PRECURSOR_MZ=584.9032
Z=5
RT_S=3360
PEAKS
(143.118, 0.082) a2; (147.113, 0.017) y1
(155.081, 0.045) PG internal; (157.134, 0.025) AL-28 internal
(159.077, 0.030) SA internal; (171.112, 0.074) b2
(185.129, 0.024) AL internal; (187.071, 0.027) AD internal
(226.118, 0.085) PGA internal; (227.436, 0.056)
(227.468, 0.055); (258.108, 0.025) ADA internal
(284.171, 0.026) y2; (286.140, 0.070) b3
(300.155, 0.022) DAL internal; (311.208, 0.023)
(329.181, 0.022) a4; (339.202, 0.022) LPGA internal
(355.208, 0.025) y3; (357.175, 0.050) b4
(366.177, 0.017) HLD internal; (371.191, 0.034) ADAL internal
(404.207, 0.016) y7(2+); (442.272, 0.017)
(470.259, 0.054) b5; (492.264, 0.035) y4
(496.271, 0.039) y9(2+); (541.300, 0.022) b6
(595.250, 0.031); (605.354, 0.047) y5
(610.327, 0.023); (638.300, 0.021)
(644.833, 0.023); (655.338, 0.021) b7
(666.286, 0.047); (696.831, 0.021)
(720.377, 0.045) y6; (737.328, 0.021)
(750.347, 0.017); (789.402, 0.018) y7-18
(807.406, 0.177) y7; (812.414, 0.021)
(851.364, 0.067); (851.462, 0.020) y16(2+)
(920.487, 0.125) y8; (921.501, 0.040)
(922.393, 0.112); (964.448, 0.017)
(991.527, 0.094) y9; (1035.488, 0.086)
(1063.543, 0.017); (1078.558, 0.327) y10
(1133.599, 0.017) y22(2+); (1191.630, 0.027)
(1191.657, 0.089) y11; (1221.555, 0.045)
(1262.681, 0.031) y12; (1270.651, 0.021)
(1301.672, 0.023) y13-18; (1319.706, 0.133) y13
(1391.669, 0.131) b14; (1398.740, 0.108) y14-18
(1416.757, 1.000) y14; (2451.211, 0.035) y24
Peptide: VADALANAAGHLDD(cam)LPGALSALSDLHAHK
Reliability: 0.45
Close rivals: VADALANAAGH(cam)LDDLPGALSALSDLHAHK 0.25; VADALANAAGHLD(cam)DLPGALSALSDLHAHK 0.15
The peaks do not settle the modification site.

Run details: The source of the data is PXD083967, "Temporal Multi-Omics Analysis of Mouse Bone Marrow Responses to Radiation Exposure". Taxon: Mus musculus. Conditions of this sample: strain: C57BL/6; material: bone marrow; method: proteomics LC-MS/MS, Orbitrap Exploris 240. The sample was digested using trypsin.